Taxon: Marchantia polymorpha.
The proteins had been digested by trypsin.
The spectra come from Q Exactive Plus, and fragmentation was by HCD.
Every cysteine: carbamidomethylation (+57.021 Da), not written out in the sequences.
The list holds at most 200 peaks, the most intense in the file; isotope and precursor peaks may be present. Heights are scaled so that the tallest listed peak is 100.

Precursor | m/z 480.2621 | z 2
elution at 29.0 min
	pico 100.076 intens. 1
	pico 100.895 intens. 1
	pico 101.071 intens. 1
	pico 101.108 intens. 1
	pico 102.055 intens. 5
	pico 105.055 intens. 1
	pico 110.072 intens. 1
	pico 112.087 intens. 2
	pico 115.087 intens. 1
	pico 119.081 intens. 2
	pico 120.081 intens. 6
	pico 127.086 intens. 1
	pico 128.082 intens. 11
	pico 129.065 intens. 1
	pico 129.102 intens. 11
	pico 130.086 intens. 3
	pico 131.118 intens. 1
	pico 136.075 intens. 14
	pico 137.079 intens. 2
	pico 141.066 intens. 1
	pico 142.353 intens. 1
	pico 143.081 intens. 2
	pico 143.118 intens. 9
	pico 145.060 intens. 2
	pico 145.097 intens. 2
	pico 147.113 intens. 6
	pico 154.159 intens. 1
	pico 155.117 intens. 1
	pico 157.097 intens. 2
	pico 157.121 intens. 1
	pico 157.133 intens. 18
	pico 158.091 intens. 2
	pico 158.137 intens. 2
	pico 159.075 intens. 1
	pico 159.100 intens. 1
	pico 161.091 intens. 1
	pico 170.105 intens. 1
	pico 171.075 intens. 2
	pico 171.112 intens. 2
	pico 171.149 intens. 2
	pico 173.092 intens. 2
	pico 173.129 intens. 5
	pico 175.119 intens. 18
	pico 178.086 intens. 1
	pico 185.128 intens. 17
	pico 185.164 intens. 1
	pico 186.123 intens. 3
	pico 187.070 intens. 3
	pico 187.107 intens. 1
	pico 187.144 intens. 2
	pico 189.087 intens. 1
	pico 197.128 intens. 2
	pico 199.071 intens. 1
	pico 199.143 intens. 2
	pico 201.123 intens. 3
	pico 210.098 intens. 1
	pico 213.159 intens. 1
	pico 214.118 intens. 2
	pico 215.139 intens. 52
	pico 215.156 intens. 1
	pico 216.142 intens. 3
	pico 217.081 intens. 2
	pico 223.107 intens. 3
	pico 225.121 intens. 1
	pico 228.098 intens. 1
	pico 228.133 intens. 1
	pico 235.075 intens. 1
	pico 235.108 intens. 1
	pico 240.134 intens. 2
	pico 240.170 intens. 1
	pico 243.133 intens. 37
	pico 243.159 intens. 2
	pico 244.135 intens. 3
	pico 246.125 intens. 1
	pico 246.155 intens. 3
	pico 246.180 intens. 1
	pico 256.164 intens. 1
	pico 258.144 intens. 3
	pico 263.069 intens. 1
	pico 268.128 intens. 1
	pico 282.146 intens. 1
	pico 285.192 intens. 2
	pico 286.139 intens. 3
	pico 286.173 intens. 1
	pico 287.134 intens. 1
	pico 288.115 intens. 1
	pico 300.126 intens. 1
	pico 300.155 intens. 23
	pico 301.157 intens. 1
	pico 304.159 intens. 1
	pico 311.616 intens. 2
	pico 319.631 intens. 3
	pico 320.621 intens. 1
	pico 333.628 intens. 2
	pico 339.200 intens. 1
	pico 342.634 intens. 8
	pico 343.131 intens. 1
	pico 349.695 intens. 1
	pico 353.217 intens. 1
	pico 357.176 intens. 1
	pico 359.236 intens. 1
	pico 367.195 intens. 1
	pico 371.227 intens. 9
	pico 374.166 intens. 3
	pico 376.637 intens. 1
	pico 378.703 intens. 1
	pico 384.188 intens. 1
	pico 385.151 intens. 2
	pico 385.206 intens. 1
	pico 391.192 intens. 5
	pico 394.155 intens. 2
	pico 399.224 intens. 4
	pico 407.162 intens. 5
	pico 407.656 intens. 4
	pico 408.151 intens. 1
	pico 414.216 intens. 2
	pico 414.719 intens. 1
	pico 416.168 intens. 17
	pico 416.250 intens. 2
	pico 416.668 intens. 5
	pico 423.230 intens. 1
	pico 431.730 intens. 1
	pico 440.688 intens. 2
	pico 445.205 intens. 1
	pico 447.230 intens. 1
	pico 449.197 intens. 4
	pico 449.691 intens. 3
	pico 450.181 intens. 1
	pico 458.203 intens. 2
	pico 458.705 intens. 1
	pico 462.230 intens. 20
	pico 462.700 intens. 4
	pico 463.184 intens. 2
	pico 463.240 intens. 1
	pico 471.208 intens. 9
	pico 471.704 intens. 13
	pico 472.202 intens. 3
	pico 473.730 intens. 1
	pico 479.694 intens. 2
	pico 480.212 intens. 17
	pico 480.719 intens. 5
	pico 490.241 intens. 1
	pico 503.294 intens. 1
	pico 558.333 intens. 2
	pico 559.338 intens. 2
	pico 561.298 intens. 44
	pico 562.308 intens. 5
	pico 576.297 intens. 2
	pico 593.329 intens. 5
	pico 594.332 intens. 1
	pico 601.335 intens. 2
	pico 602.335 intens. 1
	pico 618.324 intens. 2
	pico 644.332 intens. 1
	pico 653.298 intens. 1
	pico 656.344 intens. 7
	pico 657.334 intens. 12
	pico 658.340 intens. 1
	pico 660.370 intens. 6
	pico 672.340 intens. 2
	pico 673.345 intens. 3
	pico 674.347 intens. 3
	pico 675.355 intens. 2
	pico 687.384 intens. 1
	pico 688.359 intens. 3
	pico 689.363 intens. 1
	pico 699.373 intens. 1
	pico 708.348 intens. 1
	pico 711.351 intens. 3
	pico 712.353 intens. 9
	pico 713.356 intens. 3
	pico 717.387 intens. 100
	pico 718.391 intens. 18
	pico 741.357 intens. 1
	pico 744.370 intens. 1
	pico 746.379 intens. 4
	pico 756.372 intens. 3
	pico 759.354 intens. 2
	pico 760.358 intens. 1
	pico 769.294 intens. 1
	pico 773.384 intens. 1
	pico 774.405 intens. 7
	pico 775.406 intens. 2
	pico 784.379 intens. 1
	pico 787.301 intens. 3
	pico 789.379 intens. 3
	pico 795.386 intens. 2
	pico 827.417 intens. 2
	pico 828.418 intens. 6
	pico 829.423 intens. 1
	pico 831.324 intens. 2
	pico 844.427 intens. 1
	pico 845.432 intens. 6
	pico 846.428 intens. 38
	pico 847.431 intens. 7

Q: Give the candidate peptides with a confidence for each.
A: IEGVVASER (0.99)

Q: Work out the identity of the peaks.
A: 102.055 imm E, 112.087 imm R-NH3, 129.102 int. GV-CO, 141.066 int. AS-H2O, 143.118 int. VA-CO, 157.097 int. GV, 158.091 y1-NH3+, 159.075 int. AS, 171.112 int. VA, 171.149 int. VV-CO, 175.119 y1+, 187.070 int. EG, 189.087 int. SE-CO, 199.071 int. SE-H2O, 199.143 int. VV, 215.139 a2+, 216.142 a2+ isotope, 217.081 int. SE, 223.107 y4-NH3++, 225.121 b2-H2O+, 240.134 int. VAS-H2O, 243.133 b2+, 244.135 b2+ isotope, 256.164 int. GVV, 258.144 int. VAS, 268.128 int. EGV-H2O, 282.146 b3-H2O+, 286.139 int. EGV, 287.134 y2-NH3+, 300.155 b3+, 301.157 b3+ isotope, 304.159 y2+, 371.227 a4+, 374.166 y3-NH3+, 385.206 int. EGVV, 391.192 y3+, 399.224 b4+, 445.205 y4-NH3+, 462.230 y4+, 561.298 y5+, 660.370 y6+, 699.373 y7-H2O+, 717.387 y7+, 718.391 y7+ isotope, 828.418 y8-H2O+, 829.423 y8-H2O+ isotope, 846.428 y8+, 847.431 y8+ isotope

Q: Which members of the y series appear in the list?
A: y1, y2, y3, y4, y5, y6, y7 and y8.